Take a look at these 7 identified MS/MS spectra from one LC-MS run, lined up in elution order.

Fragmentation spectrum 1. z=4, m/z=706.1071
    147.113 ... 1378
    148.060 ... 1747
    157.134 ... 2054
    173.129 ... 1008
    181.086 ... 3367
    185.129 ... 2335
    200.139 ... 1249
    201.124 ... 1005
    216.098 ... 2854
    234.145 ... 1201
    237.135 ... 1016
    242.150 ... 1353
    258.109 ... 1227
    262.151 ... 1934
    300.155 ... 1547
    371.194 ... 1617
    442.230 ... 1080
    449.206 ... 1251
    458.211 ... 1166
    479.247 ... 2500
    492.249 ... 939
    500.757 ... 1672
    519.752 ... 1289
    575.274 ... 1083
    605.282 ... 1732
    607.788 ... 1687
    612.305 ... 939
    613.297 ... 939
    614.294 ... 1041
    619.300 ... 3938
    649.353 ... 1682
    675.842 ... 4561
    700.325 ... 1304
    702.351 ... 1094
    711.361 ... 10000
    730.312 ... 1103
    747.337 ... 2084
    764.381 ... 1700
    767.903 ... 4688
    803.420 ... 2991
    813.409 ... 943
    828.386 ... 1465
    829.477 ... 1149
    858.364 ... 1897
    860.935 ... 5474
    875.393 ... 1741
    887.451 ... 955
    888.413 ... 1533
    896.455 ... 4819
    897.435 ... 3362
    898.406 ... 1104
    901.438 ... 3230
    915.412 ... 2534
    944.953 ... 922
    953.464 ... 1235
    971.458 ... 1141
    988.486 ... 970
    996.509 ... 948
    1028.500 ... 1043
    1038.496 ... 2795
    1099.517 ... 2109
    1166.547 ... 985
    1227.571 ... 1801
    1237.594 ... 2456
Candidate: SQKGPNTDSLADALAIAQHHDAVSGTSK isolated at M+2, 99%
Modified residues: none; Backbone bonds with an ion: 19 of 27; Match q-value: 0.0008; Order taken from the database: S1-Q2, K3-N6, T7-D8, A22-V23, S24-T26
Labelled peaks: {"y14^2": 711.361, "y17^2": 860.935, "y18^2": 896.455, "y15^2": 767.903, "y13^2": 675.842, "y12^2": 619.300, "y9": 901.438, "y16^2": 803.420, "b2": 216.098, "y10": 1038.496, "b9": 915.412, "y5": 479.247, "y12": 1237.594, "internal LA": 185.129, "internal LA-CO": 157.134, "y8": 764.381, "b12^2": 607.788, "y7": 649.353, "internal LADA": 371.194, "internal LAD": 300.155, "b8": 828.386, "y1": 147.113, "y10^2": 519.752, "b9-H2O^2": 449.206, "internal ADA": 258.109, "y2": 234.145, "b9^2": 458.211, "y14-H2O^2": 702.351, "b10": 1028.500, "internal SL-CO": 173.129, "internal SL": 201.124, "y11": 1166.547, "y18-H2O^2": 887.451, "y20^2": 996.509, "b6": 612.305}

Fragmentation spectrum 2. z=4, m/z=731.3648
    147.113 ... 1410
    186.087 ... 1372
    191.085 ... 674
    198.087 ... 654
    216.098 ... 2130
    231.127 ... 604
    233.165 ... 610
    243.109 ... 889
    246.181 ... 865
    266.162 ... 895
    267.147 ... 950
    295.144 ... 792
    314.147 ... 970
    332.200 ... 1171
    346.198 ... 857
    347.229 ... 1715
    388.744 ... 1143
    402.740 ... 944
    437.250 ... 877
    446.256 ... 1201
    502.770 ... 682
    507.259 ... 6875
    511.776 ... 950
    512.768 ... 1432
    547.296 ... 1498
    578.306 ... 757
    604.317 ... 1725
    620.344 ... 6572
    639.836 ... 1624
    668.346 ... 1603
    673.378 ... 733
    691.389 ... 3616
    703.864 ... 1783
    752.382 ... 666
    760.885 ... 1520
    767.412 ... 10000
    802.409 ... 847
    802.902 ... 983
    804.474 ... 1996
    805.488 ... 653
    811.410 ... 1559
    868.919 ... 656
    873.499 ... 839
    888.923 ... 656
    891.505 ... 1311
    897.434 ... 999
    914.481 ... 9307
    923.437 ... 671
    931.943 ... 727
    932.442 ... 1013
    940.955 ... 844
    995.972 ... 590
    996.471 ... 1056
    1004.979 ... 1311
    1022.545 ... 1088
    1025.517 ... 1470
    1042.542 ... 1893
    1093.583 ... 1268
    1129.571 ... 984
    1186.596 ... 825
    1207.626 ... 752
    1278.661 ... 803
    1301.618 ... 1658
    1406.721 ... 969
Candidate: KHTGPGILSMANAGANTN(+0.98)GSQFFIC(+57.02)TVK, 99%
Modified residues: deamidation on N18 and carbamidomethylation on C25; Error: +4.7 ppm; Backbone bonds with an ion: 23 of 27; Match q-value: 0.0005; Order taken from the database: K1-H2, T3-G6
Labelled peaks: {"y6": 767.412, "y7": 914.481, "y4": 507.259, "y5": 620.344, "b7": 691.389, "internal NT": 216.098, "b8": 804.474, "y8": 1042.542, "b15^2": 703.864, "b12^2": 604.317, "y3": 347.229, "y11": 1301.618, "b13^2": 639.836, "b14^2": 668.346, "b17^2": 811.410, "b16^2": 760.885, "b11^2": 547.296, "y8-NH3": 1025.517, "y8-H2O^2": 512.768, "y1": 147.113, "internal AN": 186.087, "b9": 891.505, "b21^2": 1004.979, "b11": 1093.583, "b9^2": 446.256, "b10": 1022.545, "b21-NH3^2": 996.471, "b20-NH3^2": 932.442, "b19^2": 897.434, "y9": 1129.571, "b17-NH3^2": 802.902, "internal ANAG": 314.147, "b15": 1406.721, "internal FF-CO": 267.147, "b10^2": 511.776, "b8^2": 402.740, "b2": 266.162, "internal NAG": 243.109, "b9-H2O^2": 437.250, "y2": 246.181, "b7^2": 346.198, "b17-H2O^2": 802.409, "b20^2": 940.955, "b9-H2O": 873.499, "y10": 1186.596, "b13": 1278.661, "internal FF": 295.144, "b6": 578.306, "b12": 1207.626, "b7-H2O": 673.378, "b20-H2O^2": 931.943, "b10-H2O^2": 502.770, "b18^2": 868.919, "b19-NH3^2": 888.923, "internal NT-H2O": 198.087, "b21-H2O^2": 995.972}

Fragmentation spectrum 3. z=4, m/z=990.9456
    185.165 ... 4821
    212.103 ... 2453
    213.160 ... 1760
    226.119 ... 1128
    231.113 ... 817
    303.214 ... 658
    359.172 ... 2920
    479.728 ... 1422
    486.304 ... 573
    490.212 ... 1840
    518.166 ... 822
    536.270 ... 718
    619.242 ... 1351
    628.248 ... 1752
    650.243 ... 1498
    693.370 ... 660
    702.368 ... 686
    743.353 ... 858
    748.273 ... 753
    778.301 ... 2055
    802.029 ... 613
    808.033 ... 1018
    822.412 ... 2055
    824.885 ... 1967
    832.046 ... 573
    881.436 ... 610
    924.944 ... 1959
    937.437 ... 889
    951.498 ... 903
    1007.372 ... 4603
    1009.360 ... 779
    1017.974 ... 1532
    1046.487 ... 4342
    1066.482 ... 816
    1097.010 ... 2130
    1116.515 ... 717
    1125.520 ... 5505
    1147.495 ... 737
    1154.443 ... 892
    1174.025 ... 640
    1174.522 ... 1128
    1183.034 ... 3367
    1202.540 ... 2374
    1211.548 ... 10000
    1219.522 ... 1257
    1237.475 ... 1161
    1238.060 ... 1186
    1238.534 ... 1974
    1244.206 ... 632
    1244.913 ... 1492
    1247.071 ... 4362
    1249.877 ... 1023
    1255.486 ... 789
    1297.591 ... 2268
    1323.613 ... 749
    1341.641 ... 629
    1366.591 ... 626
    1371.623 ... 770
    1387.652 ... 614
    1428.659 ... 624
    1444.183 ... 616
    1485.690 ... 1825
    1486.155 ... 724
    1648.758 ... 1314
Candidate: VIPNFMC(+57.02)QGGDFTAGN(+0.98)GTGGESIYGSKFEDENFERK isolated at M+1, 90%
Modified residues: carbamidomethylation on C7 and deamidation on N16; Backbone bonds with an ion: 21 of 35; Organism: Arabidopsis thaliana; Order taken from the database: V1-I2, P3-M6, C7-D11, G20-E21, G25-S26, K27-F28, N32-E34, R35-K36
Labelled peaks: {"y22^2": 1211.548, "y20^2": 1125.520, "a2": 185.165, "y23^2": 1247.071, "y18^2": 1046.487, "y21^2": 1183.034, "internal PNF": 359.172, "internal PN": 212.103, "y22-H2O^2": 1202.540, "y24^2": 1297.591, "y19^2": 1097.010, "internal PNFMC(+57.02)Q": 778.301, "y6": 822.412, "y13^2": 824.885, "y15^2": 924.944, "internal PNFM": 490.212, "y12": 1485.690, "b2": 213.160, "y17^2": 1017.974, "internal PNFMC(+57.02)": 650.243, "y13": 1648.758, "b11": 1219.522, "y23-H2O^2": 1238.060, "y21-NH3^2": 1174.522, "y34^3": 1249.877, "y22^3": 808.033, "y7": 937.437, "y12^2": 743.353, "y8": 1066.482, "y20-H2O^2": 1116.515, "b6": 702.368, "y5": 693.370, "y2": 303.214, "y21-H2O^2": 1174.025, "y10": 1341.641, "b12": 1366.591, "y14^2": 881.436}

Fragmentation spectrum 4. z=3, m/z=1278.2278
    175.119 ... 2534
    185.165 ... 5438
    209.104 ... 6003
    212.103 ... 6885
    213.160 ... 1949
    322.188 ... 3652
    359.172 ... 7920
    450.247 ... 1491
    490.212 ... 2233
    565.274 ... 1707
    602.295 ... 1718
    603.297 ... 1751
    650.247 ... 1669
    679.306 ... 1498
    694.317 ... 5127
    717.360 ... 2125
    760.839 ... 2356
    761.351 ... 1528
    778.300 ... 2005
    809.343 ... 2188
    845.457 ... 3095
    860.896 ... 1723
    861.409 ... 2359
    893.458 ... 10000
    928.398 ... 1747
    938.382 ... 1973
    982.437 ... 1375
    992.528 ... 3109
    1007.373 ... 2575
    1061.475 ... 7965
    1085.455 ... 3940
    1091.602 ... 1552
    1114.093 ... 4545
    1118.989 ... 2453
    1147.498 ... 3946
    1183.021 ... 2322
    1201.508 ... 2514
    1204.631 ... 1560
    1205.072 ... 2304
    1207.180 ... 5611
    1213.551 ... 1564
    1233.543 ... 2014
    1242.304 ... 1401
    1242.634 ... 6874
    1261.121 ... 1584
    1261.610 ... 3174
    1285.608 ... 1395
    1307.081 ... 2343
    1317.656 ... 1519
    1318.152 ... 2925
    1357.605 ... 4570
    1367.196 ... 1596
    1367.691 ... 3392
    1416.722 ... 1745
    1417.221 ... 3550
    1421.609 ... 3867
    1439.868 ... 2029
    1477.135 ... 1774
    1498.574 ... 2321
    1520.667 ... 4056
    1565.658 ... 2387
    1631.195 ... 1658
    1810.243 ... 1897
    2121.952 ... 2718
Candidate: VIPNFMC(+57.02)QGGDFTAGN(+0.98)GTGGESIYGSKFEDENFER isolated at M+1, 85%
Modified residues: carbamidomethylation on C7 and deamidation on N16; Backbone bonds with an ion: 20 of 34; Organism: Arabidopsis thaliana; Order taken from the database: V1-I2, P3-M6, C7-Q8, G9-D11, G17-T18, G19-E21, S22-I23, G25-S26, N32-E34
Labelled peaks: {"y19^2": 1061.475, "internal PNF": 359.172, "internal PN": 212.103, "y33^3": 1207.180, "a2": 185.165, "y5": 694.317, "y11": 1357.605, "y12": 1520.667, "y21^2": 1147.498, "y8": 1085.455, "y27^2": 1421.609, "y19": 2121.952, "y1": 175.119, "b11-H2O": 1201.508, "y20^2": 1118.989, "y29^2": 1565.658, "y12^2": 760.839, "y24^2": 1307.081, "y22^2": 1183.021, "internal PNFM": 490.212, "y6": 809.343, "y23^2": 1233.543, "internal PNFMC(+57.02)Q": 778.300, "y7": 938.382, "b2": 213.160, "y33^2": 1810.243, "y28-NH3^2": 1477.135, "y14^2": 860.896, "y4": 565.274, "internal PNFMC(+57.02)": 650.247, "y9": 1213.551, "y11^2": 679.306, "y17^2": 982.437}

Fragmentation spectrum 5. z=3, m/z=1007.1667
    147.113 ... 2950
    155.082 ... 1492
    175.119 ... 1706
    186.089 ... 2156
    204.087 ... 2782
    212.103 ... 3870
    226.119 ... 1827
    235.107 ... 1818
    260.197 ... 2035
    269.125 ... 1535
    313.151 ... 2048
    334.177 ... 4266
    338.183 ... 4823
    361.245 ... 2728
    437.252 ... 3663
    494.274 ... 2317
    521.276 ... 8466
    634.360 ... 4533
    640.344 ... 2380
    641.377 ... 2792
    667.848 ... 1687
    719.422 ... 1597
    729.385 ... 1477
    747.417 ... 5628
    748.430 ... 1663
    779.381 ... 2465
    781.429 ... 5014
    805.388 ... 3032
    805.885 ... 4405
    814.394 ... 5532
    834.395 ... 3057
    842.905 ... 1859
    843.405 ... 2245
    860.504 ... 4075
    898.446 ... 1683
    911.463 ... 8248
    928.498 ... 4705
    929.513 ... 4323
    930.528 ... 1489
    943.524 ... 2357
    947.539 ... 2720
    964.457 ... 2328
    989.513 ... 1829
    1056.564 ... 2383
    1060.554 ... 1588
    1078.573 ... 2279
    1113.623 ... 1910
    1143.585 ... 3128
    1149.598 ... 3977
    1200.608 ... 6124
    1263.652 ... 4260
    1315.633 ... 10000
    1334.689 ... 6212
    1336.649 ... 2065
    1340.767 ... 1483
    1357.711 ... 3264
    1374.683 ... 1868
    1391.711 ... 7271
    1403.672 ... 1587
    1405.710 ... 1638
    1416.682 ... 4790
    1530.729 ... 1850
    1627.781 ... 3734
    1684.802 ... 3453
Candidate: LSHVGPGVLSMANAGPNTN(+0.98)GSQFFIC(+57.02)TIK isolated at M+1, 90%
Modified residues: deamidation on N19 and carbamidomethylation on C26; Backbone bonds with an ion: 23 of 28; Organism: Arabidopsis thaliana; Order taken from the database: L1-H3, P6-V8, A12-N13
Labelled peaks: {"y11": 1315.633, "y4": 521.276, "y7-NH3": 911.463, "b15": 1391.711, "b14": 1334.689, "y10": 1200.608, "b8": 747.417, "y14^2": 814.394, "y6": 781.429, "b3": 338.183, "y12": 1416.682, "y7": 928.498, "y5": 634.360, "y14-NH3^2": 805.885, "b10-H2O": 929.513, "b13": 1263.652, "b9": 860.504, "internal PN": 212.103, "y14": 1627.781, "b4": 437.252, "y15": 1684.802, "y9": 1143.585, "y15-NH3^2": 834.395, "y14-H2O^2": 805.388, "y1": 147.113, "y3": 361.245, "b10": 947.539, "y8": 1056.564, "b5": 494.274, "b11": 1078.573, "y15^2 M+1": 843.405, "internal AN": 186.089, "internal PNT": 313.151, "y2": 260.197, "b15-NH3": 1374.683, "y15^2": 842.905, "y13": 1530.729, "internal AGP": 226.119, "b14^2": 667.848, "a8": 719.422, "b11-H2O": 1060.554, "internal GPN": 269.125, "internal GP": 155.082}

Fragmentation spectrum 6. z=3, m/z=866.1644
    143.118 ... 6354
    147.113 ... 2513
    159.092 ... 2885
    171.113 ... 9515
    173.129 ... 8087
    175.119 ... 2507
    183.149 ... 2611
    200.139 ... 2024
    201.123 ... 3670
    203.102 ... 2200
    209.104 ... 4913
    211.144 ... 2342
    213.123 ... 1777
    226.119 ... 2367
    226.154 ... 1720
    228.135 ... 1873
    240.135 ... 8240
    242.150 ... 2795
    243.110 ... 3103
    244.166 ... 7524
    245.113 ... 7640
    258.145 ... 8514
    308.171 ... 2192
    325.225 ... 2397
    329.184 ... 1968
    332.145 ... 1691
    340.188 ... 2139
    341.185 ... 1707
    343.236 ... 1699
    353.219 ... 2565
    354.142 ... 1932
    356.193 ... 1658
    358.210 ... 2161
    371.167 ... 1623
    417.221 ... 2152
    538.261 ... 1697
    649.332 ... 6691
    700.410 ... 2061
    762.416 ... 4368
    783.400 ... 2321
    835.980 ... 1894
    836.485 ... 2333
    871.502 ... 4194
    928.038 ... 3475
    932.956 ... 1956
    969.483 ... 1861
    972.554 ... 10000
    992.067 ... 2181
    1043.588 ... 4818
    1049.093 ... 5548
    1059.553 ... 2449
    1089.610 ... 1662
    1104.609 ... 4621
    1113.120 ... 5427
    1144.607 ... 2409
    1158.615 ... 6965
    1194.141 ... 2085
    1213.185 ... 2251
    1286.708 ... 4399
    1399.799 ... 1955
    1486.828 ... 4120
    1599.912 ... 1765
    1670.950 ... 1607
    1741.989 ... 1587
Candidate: VASIQNQLAALSLKDAPIIGSFNPK isolated at M+1, 99%
Modified residues: none; Backbone bonds with an ion: 20 of 24; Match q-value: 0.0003; Order taken from the database: V1-A2, P17-I18, G20-F22
Labelled peaks: {"y9": 972.554, "b2": 171.113, "b3": 258.145, "b3-H2O": 240.135, "internal SI-CO": 173.129, "y2": 244.166, "y11": 1158.615, "y6": 649.332, "a2": 143.118, "y20^2": 1049.093, "y21^2": 1113.120, "y10": 1043.588, "y21-NH3^2": 1104.609, "y12": 1286.708, "y7": 762.416, "y17^2": 871.502, "y14": 1486.828, "internal SI": 201.123, "y18^2": 928.038, "internal QN": 243.110, "internal IQ": 242.150, "internal PI-CO": 183.149, "b4-H2O": 353.219, "y1": 147.113, "internal PI": 211.144, "y16^2 M+1": 836.485, "y23^2": 1213.185, "y19^2": 992.067, "y3": 358.210, "internal SIQ": 329.184, "y13": 1399.799, "y16^2": 835.980, "y15": 1599.912, "y2-H2O": 226.154, "y3-NH3": 341.185, "internal IQN": 356.193, "internal QNQ": 371.167, "y16": 1670.950, "y17": 1741.989}

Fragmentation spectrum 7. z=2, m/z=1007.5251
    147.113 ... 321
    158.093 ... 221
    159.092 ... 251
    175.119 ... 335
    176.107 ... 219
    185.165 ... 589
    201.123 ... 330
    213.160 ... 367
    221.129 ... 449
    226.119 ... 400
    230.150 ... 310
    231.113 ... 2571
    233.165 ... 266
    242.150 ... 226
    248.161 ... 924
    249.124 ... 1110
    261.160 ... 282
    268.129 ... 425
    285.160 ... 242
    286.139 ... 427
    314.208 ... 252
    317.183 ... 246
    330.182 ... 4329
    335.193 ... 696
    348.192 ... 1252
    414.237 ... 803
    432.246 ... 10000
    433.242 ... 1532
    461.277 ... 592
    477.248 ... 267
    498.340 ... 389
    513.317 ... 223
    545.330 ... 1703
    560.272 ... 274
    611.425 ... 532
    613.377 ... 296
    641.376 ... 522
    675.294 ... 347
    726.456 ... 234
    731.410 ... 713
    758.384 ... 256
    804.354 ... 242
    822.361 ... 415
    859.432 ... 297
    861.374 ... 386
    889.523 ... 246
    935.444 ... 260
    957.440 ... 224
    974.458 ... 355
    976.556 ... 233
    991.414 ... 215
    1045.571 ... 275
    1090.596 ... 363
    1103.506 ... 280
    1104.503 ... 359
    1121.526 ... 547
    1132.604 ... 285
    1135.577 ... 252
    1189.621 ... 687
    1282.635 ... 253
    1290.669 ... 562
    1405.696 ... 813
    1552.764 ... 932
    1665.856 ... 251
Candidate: FTVIFDTGSSNLWIPSTK isolated at M+1, 99%
Modified residues: none; Backbone bonds with an ion: 14 of 17; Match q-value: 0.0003; Order taken from the database: F1-T2, S10-L12
Labelled peaks: {"y4": 432.246, "b3-H2O": 330.182, "b2-H2O": 231.113, "y5": 545.330, "b3": 348.192, "b2": 249.124, "y14": 1552.764, "y2": 248.161, "y13": 1405.696, "y4-H2O": 414.237, "y6": 731.410, "y3": 335.193, "y11": 1189.621, "b4": 461.277, "internal VI-CO": 185.165, "y12": 1290.669, "a2": 221.129, "internal PST": 286.139, "internal PST-H2O": 268.129, "internal VI": 213.160, "internal TV": 201.123, "y1": 147.113, "y2-H2O": 230.150, "y10": 1132.604, "internal IF": 261.160, "y9": 1045.571, "internal IF-CO": 233.165, "b12": 1282.635, "internal TVI": 314.208, "imm. W": 159.092, "y15": 1665.856, "y3-H2O": 317.183}

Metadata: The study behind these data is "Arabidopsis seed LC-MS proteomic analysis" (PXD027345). The analysed material came from Arabidopsis thaliana. Freeze-dried seeds extracted in Tris/sucrose/KCl/MgCl2 buffer with cycloheximide and chloramphenicol; chloroform/methanol precipitation; tryptic digest; Oasis HLB SPE cleanup; nanoAcquity 2-D UPLC coupled to Q Exactive HF. The sample: strain: Columbia-0; material: germinating seeds; genotype: wild type; extract: total protein, chloroform/methanol precipitation, tryptic digest. Digestion of the proteins employed trypsin. Fragmentation by HCD; spectra measured on Q Exactive HF.